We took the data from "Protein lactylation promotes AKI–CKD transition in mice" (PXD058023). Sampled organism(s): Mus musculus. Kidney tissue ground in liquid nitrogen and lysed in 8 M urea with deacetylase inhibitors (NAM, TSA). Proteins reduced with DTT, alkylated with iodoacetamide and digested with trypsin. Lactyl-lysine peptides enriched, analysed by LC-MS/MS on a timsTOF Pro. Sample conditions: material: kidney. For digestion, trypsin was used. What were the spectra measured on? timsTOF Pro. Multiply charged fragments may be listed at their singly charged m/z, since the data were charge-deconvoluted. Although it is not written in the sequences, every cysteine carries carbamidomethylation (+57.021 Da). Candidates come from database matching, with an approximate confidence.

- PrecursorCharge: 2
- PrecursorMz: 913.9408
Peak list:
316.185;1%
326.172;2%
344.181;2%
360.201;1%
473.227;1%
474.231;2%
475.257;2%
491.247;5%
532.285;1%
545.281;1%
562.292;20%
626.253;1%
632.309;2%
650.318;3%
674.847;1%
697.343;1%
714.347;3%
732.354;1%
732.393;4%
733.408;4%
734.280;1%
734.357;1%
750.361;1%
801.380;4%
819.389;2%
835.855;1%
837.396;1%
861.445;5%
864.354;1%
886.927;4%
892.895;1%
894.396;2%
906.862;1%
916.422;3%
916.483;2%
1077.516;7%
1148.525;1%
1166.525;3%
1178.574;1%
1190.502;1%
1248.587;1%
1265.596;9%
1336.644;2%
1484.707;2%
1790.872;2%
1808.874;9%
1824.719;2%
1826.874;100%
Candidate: EK[hydroxyisobutyryl]FASTSEEAVSAQTR
How sure: 0.90
Calculated mass: 1825.8694 Da; Cleavages seen: 11 of 15; Protein: CAP-Gly domain-containing linker protein 1 (Clip1, Q922J3); Position in protein: 811-826; Taxon: Mus musculus; Neutral mass: 1825.867 Da
Fragment assignments:
a2 316.185
b2-18 326.172
b2 344.181
b3-17 474.231
y4 475.257
b3 491.247
b4 562.292
b6-18 732.354
y7 732.393
b6 750.361
b7-18 819.389
b7 837.396
y8 861.445
y10 1077.516
b10-18 1148.525
b10 1166.525
y11 1178.574
b11-17 1248.587
b11 1265.596
y13 1336.644
prec 1826.874